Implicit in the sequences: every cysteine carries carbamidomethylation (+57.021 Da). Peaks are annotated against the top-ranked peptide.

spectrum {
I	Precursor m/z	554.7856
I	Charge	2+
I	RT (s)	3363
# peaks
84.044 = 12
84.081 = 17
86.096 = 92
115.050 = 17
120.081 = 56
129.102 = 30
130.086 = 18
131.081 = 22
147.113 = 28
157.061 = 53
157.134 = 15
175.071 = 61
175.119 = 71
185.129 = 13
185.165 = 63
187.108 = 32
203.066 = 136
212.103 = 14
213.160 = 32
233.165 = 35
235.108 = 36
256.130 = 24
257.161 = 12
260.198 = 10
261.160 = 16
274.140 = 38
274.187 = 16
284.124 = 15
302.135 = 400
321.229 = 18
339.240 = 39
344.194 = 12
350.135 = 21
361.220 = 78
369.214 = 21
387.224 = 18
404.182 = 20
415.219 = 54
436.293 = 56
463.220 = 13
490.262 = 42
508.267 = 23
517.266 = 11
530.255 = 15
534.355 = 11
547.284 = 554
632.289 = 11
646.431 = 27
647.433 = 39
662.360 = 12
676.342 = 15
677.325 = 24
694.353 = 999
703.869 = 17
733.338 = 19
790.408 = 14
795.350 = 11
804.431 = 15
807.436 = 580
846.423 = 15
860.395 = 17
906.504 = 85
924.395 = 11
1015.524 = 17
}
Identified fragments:
- y6, 694.353
- y7, 807.436
- y5, 547.284
- b3, 302.135
- b2, 203.066
- imm L/I, 86.096
- y8, 906.504
- y3, 361.220
- y1, 175.119
- int(VL-CO), 185.165
- a2, 175.071
- imm F, 120.081
- b4, 415.219
- y4, 490.262
- int(LF-CO), 233.165
- int(VL), 213.160
- int(SV), 187.108
- y6-NH3, 677.325
- a4, 387.224
- int(LF), 261.160
- y2, 274.187
- y5-NH3, 530.255
- b3-H2O, 284.124
- y6-H2O, 676.342
- y7-NH3, 790.408
- y2-NH3, 257.161
- imm E-H2O, 84.044
- y3-NH3, 344.194
First choice: SDVLFGESVR [near certain]
Molecular formula: C48H77N13O17 | Calculated mass: 1107.5560 Da | Intensity explained: 82% | Backbone bonds with an ion: 8 of 9 | Organism: Pisum sativum

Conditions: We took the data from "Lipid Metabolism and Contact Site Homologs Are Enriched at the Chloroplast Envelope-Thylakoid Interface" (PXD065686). Organism: Lathyrus oleraceus. Pea chloroplasts were lysed, and membranes were separated on discontinuous then continuous sucrose gradients. Fractions were TCA-precipitated, gel-loaded and digested in-gel with trypsin. Peptides were run by nano-LC-MS/MS on a CSH C18 column with an Orbitrap Eclipse and searched with Mascot. Sample details: material: chloroplast membrane fraction; extract: sucrose gradient membrane fraction, in-gel tryptic digest. Enzyme used for proteolysis: trypsin. Instrument: Orbitrap Eclipse.